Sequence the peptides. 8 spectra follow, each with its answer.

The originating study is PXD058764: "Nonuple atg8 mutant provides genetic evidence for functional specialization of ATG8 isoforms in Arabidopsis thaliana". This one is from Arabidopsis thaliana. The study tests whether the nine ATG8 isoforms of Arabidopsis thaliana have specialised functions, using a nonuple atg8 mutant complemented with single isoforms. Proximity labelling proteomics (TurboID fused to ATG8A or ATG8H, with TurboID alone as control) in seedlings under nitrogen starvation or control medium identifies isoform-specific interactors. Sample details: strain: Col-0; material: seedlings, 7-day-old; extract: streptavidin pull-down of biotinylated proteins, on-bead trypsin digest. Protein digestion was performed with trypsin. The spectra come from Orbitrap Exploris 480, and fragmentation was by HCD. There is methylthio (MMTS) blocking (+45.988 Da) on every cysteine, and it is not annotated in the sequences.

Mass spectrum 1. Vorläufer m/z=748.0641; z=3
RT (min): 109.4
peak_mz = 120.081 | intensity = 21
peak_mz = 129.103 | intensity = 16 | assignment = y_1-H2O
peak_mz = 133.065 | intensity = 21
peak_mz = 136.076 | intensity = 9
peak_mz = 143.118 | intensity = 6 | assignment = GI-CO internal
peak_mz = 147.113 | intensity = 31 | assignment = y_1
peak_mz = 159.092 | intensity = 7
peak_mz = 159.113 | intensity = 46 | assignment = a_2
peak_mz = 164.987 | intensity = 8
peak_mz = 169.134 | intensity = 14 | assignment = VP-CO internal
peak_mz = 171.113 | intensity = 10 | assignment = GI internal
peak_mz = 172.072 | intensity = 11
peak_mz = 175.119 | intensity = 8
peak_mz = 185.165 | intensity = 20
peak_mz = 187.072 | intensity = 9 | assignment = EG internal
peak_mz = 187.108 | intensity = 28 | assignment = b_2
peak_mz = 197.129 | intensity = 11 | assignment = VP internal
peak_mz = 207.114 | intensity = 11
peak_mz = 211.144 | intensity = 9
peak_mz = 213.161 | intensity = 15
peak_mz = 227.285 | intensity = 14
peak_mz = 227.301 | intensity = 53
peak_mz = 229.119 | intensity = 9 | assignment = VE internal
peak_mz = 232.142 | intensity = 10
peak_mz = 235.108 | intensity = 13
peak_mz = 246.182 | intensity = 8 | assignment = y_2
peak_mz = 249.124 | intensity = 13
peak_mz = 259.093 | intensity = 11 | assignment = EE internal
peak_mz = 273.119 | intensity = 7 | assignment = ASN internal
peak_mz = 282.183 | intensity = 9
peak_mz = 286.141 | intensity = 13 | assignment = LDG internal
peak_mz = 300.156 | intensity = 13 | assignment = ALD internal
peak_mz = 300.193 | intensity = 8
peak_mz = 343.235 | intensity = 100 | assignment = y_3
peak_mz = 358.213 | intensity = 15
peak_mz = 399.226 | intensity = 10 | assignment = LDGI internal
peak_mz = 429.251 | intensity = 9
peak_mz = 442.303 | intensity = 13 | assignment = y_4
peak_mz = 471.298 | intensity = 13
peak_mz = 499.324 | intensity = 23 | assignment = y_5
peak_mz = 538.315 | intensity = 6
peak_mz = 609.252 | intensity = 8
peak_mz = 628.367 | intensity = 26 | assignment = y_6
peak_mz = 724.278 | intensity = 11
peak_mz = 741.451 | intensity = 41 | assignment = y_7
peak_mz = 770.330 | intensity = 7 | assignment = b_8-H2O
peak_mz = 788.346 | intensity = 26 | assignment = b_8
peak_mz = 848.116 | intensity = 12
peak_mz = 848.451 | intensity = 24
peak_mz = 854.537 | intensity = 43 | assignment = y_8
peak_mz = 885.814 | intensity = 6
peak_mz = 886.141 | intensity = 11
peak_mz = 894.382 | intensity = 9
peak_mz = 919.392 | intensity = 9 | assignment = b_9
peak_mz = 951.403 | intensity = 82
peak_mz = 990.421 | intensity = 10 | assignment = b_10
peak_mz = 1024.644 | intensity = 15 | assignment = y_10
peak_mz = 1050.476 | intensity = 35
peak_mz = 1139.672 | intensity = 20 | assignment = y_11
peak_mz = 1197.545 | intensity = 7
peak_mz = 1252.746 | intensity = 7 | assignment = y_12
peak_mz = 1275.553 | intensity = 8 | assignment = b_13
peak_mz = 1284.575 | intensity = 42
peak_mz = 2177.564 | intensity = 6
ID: SVEEASNAMALDGIILEGVPVK
Posterior probability: 0.90
Next best: none in contention
Formula: C97H164N24O34S | Calculated monoisotopic mass: 2241.1562 Da | Precursor error: +6.3 ppm | Residues the ladder does not order: S1-V2, E3-A8

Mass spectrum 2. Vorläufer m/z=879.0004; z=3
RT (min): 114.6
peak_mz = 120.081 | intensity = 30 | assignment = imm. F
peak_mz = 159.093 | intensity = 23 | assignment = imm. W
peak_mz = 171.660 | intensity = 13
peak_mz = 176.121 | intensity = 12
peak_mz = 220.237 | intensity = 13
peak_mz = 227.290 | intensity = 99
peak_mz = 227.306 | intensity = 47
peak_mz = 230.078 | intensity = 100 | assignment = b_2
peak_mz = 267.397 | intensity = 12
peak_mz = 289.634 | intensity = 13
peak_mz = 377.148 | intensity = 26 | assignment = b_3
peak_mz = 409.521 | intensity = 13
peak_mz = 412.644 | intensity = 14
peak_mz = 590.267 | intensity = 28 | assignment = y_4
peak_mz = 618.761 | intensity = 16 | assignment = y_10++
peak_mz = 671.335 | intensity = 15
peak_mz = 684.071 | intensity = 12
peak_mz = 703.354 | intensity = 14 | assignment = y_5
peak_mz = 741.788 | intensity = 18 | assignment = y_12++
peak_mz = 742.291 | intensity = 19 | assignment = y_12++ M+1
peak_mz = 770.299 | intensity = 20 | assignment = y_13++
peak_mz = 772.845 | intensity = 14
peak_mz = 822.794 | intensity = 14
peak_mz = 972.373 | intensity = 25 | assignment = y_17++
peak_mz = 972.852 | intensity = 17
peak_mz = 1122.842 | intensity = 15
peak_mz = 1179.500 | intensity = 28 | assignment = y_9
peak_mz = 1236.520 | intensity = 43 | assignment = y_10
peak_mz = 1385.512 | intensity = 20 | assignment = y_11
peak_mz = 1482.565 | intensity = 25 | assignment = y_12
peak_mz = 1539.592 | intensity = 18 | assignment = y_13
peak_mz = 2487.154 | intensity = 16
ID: DNFWEMGDTGPCGPCTEIHYDR
Posterior probability: 0.90
Next best: none in contention
Formula: C110H155N29O37S5 | Calculated monoisotopic mass: 2633.9742 Da | Precursor error: +2.0 ppm | Residues the ladder does not order: D1-N2, W4-E5, M6-T9, P14-E17, H19-R22

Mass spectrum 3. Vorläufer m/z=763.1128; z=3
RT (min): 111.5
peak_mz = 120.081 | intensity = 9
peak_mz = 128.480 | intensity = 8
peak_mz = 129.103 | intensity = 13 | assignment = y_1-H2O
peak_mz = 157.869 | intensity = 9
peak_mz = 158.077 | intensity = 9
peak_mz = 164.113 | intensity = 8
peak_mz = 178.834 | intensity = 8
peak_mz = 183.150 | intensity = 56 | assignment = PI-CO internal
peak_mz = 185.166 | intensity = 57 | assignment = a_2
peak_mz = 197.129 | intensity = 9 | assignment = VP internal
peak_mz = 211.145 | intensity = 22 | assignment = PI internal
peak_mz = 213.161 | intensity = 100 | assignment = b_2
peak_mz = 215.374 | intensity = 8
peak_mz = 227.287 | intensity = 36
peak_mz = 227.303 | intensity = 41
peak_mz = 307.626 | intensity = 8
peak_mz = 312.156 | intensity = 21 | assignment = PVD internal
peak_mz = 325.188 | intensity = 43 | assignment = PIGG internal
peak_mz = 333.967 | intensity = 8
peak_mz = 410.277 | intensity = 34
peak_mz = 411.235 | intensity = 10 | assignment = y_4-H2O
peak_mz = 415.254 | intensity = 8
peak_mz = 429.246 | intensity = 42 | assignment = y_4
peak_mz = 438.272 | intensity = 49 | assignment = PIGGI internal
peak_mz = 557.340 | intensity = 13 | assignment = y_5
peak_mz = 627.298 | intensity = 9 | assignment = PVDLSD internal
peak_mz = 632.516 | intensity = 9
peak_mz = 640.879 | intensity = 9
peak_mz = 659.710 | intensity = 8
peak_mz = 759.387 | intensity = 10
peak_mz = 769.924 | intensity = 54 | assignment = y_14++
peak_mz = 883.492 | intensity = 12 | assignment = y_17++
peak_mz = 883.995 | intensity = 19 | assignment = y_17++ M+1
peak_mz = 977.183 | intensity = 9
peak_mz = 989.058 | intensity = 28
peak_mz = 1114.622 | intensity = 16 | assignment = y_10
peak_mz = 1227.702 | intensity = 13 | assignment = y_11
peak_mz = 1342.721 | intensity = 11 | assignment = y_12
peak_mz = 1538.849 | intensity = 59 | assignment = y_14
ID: IVVPIGGIPVDLSDLELKPQGK
Posterior probability: 0.90
Next best: none in contention
Formula: C105H179N25O31 | Calculated monoisotopic mass: 2286.3199 Da | Precursor error: -1.4 ppm | Residues the ladder does not order: I1-V2, V3-I5, G6-I8, P9-V10, S13-L17, P19-K22

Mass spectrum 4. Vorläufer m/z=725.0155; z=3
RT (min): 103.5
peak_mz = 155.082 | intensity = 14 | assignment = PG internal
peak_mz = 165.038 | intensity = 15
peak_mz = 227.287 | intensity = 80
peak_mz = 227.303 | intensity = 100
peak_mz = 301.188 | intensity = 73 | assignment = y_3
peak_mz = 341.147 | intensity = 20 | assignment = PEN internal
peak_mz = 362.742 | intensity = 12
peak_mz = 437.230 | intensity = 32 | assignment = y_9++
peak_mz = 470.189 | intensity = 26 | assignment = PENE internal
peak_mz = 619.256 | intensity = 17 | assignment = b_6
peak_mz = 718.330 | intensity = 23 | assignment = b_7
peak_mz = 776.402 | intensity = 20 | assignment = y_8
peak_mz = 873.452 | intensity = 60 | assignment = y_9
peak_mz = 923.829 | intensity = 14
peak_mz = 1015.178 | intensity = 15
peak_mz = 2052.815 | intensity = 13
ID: CGLGELVLPENEPGSSIMPGK
Posterior probability: 0.90
Next best: none in contention
Formula: C92H153N23O31S3 | Calculated monoisotopic mass: 2172.0265 Da | Precursor error: -0.8 ppm | Residues the ladder does not order: C1-L6, L8-E12, G14-M18, P19-K21

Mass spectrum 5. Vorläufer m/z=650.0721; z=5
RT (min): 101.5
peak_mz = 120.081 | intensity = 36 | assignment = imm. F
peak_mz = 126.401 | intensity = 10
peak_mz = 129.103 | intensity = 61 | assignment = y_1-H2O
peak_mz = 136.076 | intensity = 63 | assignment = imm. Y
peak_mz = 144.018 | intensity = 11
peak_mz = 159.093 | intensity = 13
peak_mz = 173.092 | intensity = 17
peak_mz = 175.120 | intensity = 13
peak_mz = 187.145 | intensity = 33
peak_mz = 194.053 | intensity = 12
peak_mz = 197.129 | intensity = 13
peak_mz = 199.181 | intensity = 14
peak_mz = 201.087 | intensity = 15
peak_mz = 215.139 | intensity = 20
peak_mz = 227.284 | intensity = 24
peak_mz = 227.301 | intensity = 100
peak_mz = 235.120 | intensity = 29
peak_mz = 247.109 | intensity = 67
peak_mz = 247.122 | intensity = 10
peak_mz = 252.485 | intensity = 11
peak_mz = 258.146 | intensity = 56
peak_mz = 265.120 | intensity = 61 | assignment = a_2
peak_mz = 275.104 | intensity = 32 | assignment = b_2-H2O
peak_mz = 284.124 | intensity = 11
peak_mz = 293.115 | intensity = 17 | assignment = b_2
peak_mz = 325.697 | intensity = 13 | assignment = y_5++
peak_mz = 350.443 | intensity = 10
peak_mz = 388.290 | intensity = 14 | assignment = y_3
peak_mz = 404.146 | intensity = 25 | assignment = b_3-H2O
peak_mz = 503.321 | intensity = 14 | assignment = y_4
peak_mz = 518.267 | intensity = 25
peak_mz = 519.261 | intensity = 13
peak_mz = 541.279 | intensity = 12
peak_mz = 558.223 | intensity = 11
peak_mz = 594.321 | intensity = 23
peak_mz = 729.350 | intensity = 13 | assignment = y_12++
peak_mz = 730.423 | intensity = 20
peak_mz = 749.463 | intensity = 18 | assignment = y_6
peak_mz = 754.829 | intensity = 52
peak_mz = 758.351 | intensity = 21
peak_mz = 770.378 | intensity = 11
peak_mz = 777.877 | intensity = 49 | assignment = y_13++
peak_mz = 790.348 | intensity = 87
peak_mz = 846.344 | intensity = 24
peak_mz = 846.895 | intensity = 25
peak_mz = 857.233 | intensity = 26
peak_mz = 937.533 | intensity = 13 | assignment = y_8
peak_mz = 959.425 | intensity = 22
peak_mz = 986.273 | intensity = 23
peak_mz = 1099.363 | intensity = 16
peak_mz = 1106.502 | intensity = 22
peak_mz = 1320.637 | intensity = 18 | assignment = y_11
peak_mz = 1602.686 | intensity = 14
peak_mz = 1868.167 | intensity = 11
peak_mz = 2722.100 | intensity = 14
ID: EYEATLEECCAKDDPHACYSTVFDKLK
Posterior probability: 0.90
Next best: none in contention
Formula: C137H208N32O47S6 | Calculated monoisotopic mass: 3245.3194 Da | Precursor error: +1.5 ppm | Residues the ladder does not order: E1-Y2, E3-D14, A17-Y19, S20-T21, K25-K27

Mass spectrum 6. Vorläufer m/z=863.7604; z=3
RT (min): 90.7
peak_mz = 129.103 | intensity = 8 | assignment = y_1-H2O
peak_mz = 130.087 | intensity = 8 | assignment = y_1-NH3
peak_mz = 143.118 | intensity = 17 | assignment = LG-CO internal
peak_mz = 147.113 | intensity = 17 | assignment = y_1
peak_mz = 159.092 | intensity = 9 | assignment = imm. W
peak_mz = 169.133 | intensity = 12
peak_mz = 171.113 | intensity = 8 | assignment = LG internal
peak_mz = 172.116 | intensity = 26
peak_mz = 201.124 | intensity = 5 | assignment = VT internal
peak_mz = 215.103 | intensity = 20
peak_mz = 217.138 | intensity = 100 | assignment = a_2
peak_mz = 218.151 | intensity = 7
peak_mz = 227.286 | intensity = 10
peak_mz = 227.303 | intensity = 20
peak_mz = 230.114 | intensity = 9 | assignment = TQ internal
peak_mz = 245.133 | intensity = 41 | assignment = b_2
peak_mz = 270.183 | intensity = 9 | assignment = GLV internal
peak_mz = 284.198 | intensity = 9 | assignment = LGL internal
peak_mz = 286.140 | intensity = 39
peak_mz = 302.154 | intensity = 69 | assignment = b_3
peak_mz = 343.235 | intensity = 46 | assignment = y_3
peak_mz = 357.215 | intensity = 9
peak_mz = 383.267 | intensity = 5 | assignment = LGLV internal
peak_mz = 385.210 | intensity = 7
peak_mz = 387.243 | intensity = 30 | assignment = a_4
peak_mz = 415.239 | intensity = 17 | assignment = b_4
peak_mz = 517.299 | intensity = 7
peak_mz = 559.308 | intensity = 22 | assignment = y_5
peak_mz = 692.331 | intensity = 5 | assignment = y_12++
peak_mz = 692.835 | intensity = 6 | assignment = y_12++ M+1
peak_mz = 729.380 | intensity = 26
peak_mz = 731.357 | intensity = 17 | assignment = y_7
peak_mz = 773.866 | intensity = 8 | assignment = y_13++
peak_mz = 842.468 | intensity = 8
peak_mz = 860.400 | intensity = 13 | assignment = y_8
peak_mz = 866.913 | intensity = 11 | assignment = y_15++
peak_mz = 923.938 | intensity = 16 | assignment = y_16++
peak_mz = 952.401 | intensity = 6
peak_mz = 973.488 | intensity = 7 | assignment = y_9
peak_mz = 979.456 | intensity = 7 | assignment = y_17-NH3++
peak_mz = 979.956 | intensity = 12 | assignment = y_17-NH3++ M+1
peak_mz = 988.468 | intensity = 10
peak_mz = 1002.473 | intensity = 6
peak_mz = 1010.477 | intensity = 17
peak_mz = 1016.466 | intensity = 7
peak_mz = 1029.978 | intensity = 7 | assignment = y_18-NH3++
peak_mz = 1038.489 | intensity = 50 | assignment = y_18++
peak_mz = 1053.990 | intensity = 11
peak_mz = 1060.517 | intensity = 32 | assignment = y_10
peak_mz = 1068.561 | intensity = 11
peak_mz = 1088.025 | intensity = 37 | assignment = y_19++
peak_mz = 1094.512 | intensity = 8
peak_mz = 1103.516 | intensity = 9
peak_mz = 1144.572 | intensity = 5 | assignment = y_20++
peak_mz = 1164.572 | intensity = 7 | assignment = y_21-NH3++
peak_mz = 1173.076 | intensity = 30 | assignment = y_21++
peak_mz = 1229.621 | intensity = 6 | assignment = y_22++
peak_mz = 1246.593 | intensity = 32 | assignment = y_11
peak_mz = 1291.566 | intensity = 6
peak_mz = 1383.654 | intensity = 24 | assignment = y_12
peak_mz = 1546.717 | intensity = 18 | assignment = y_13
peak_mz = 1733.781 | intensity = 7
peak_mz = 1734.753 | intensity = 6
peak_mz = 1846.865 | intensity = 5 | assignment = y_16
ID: MLGLVTQNSVYHWSIEGDSEPVK
Posterior probability: 0.99
Next best: none in contention
Formula: C115H177N29O37S | Calculated monoisotopic mass: 2588.2581 Da | Precursor error: +0.5 ppm | Residues the ladder does not order: T6-Q7, S9-V10, G17-D18, S19-E20, P21-V22

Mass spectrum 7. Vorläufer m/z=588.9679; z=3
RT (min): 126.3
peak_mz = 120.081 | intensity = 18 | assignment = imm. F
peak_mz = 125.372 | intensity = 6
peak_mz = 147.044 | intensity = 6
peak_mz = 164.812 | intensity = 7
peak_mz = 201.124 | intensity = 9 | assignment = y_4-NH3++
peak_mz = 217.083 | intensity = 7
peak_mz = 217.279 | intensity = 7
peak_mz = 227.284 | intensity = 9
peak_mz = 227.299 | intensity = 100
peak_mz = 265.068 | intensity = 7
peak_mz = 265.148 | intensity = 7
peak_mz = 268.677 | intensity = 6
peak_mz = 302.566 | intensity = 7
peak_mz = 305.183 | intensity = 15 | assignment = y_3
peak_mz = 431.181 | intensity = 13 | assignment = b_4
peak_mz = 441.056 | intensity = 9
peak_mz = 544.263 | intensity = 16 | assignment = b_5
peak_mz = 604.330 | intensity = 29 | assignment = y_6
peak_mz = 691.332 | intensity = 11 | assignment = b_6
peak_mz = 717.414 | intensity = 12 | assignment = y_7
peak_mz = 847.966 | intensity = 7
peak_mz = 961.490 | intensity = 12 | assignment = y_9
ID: APCIIFIDEIDAIGTK
Posterior probability: 0.90
Next best: none in contention
Formula: C79H129N17O24S2 | Calculated monoisotopic mass: 1763.8838 Da | Precursor error: -1.1 ppm | Residues the ladder does not order: A1-I4, D8-E9, D11-I13, G14-K16

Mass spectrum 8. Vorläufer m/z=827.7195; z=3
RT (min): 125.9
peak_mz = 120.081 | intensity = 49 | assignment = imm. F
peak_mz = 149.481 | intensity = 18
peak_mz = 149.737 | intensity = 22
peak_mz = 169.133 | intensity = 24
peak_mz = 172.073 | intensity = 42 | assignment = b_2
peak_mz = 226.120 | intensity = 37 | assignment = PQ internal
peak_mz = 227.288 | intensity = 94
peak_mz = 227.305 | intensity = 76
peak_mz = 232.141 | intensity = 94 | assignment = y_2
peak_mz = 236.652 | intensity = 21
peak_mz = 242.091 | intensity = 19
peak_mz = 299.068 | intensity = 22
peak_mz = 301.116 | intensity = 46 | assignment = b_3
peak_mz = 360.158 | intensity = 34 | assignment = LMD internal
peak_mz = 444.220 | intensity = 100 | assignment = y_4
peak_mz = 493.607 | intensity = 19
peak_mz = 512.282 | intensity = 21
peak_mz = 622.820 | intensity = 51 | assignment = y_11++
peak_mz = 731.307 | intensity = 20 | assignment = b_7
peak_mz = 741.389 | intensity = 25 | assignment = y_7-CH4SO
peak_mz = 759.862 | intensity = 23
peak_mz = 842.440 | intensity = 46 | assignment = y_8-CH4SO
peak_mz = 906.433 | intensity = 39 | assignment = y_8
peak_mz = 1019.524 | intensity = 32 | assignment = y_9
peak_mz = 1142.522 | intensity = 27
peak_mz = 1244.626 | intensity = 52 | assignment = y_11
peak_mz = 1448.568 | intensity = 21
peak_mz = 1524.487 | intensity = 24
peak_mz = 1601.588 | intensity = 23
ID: GNEMAEVLMDFPQLTM(+15.99)TLPDGR
Posterior probability: 0.90
Next best: none in contention
Formula: C105H169N27O36S3 | Calculated monoisotopic mass: 2480.1386 Da | Precursor error: -0.8 ppm | Residues the ladder does not order: G1-N2, M4-V7, L8-F11, P12-Q13, T15-L18, P19-D20, G21-R22